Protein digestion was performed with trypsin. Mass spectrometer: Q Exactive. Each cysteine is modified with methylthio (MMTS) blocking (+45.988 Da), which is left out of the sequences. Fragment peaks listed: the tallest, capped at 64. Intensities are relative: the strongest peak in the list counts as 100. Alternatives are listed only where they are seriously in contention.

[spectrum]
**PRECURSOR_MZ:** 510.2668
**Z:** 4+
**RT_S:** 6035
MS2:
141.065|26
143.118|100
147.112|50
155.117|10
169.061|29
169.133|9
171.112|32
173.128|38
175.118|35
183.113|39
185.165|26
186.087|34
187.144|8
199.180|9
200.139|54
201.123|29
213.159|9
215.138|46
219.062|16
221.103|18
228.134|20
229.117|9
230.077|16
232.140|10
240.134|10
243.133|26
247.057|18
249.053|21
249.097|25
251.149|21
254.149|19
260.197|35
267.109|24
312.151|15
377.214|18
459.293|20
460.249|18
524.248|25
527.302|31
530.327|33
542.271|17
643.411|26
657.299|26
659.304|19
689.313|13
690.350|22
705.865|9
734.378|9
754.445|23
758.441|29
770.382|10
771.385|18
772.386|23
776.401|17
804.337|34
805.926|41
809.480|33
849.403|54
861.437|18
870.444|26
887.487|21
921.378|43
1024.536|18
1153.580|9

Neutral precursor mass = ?
The neutral mass is 2037.038 Da, from (m/z − 1.00728) × 4.

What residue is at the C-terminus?
Lysine, K.

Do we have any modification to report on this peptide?
No, nothing to report.

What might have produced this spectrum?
{"ANLESLEKEHEDLAAQLK": "99%"}

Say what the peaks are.
- 147.112: y1
- 260.197: y2
- 459.293: y4
- 530.327: y5
- 643.411: y6
- 758.441: y7
- 887.487: y8
- 1024.536: y9
- 1153.580: y10
- 705.865: y12(2+)
- 805.926: y14(2+)
- 870.444: y15(2+)
- 186.087: b2
- 861.437: y15-H2O(2+)
- 169.061: b2-NH3
- 689.313: b12-H2O(2+)
- 524.248: EKEH internal